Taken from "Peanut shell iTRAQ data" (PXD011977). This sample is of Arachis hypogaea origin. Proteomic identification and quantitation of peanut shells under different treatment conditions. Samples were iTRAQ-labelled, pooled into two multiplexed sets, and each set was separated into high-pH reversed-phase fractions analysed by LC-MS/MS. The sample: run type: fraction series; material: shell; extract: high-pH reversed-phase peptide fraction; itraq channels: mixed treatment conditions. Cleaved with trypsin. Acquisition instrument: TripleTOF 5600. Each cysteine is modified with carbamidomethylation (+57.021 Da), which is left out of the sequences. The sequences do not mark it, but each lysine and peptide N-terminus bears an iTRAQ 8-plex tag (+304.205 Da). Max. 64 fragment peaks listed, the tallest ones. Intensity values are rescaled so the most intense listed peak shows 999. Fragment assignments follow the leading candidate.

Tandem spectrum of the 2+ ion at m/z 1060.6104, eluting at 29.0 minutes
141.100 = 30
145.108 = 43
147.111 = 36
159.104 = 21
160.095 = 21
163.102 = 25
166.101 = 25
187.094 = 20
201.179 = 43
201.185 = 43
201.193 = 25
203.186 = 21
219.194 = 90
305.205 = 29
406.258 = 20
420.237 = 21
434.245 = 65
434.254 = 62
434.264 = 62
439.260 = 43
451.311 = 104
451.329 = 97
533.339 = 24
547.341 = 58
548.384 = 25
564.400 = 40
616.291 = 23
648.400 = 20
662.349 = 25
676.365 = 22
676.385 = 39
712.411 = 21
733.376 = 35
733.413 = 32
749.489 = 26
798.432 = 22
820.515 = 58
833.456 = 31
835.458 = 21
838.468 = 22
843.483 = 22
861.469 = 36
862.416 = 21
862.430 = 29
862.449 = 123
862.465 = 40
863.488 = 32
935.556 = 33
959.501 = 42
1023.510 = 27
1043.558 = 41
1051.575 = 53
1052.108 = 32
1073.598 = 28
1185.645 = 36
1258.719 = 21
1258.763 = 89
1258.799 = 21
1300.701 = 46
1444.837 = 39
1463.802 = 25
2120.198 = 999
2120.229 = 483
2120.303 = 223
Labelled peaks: [(451.31, "y1 +K"), (564.40, "y2 +L"), (749.49, "y4 +NA"), (820.52, "y5 +A"), (935.56, "y6 +D"), (1258.76, "y9 +PLL"), (1444.84, "y11 +GE"), (434.25, "b1 +E"), (547.34, "b2 +I"), (676.39, "b3 +E"), (733.41, "b4 +G"), (862.45, "b5 +E"), (959.50, "b6 +P"), (1185.65, "b8 +LL"), (1300.70, "b9 +D"), (835.46, "y13-17^2+"), (406.26, "a1"), (1052.11, "prec-17^2+"), (2120.20, "prec"), (439.26, "int PLLD")]
Sequence: EIEGEPLLDANALK, confident
Modified residues: only the fixed ones | Elemental formula: C80[13C]14H158N22[15N]2O30 | Monoisotopic mass: 2119.1986 Da | Precursor error: +3.6 ppm | Bonds covered: 11 of 13 | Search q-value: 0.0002 | Measured neutral mass: 2119.206 Da